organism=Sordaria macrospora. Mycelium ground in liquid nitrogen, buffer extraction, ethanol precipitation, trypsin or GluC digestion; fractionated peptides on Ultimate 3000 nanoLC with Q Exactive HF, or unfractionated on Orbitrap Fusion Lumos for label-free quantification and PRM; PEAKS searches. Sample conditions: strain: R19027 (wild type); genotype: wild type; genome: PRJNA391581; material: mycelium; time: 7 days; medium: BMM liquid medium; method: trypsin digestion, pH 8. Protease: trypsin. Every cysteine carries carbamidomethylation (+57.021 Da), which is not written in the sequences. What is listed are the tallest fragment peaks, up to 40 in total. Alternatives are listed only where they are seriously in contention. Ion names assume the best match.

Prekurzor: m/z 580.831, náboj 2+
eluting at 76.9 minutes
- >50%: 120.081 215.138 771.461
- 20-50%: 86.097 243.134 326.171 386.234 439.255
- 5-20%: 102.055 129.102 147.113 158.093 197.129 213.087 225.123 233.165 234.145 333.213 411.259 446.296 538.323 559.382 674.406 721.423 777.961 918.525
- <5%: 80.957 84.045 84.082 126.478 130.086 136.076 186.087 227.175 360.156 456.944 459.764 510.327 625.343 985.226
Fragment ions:
E-H2O immonium	84.045
K-NH3 immonium	84.082
L/I immonium	86.097
a1	102.055
F immonium	120.081
y1-H2O	129.102
y1-NH3	130.086
y1	147.113
internal PD	213.087
a2	215.138
b2-H2O	225.123
internal LL	227.175
y2	234.145
b2	243.134
internal PDL	326.171
y3	333.213
internal FPD	360.156
y7++	386.234
internal PDLL	439.255
y4	446.296
y8++	459.764
internal PDLLV	538.323
y5	559.382
y6	674.406
y7	771.461
y8	918.525
Rank 1: ELFPDLLVSK (confidence 0.99)
Modifications: none; Molecular formula: C55H89N11O16; Explained intensity: 88%; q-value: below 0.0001; Protein: Enoyl reductase (ER) domain-containing protein (SMACR_00250, A0A8S9A423); Position in protein: 417-426; Protein's organism: Sordaria macrospora; Order taken from the database: E1-L2